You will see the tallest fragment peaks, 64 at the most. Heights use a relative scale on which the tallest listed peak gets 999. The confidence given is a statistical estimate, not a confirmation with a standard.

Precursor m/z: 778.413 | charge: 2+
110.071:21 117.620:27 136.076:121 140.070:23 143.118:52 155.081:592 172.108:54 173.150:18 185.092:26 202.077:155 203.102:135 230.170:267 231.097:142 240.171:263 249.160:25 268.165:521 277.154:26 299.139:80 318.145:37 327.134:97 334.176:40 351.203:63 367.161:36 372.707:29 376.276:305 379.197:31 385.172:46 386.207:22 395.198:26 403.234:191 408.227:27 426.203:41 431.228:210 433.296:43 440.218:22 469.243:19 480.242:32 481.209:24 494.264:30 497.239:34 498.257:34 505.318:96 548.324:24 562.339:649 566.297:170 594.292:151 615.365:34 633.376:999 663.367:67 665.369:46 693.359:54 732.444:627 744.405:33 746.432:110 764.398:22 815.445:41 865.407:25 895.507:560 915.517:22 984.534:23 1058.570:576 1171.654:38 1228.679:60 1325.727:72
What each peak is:
y1 +K(+229.16): 376.276
y2 +E: 505.318
y3 +G: 562.339
y4 +A: 633.376
y5 +V: 732.444
y6 +Y: 895.507
y7 +Y: 1058.570
y8 +I: 1171.654
y9 +G: 1228.679
y10 +P: 1325.727
y10(2+): 663.367
b2 +TE: 231.097
b4 +PG: 385.172
b5 +I: 498.257
y4-H2O: 615.365
b4-H2O: 367.161
b5-H2O: 480.242
a2: 203.102
int(PG): 155.081
int(IY-CO): 249.160
int(PGI): 268.165
int(IY): 277.154
int(YY-CO): 299.139
int(YY): 327.134
int(GIY): 334.176
int(YYV): 426.203
int(PGIY): 431.228
int(IYY): 440.218
int(GIYY): 497.239
int(PGIYY): 594.292
int(PGIYYV): 693.359
imm. Y: 136.076
tag ion: 230.170
Putative IDs:
- TEPGIYYVAGEK(+229.16), almost certain
Mods: a TMT 6/10/11-plex tag on K12 | Chemical formula: C69[13C]4H111N14[15N]O22 | Cleavages seen: 10 of 11 | Order taken from the database: T1-E2

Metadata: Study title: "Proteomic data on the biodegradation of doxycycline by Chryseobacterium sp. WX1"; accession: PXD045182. In terms of species, the sample is from Chryseobacterium sp. P567. Experimental condition: strain: WX1; material: cells; time: 24 h; medium: doxycycline degradation medium. Digested with trypsin. Fragmentation: HCD; instrument: Orbitrap Exploris 480.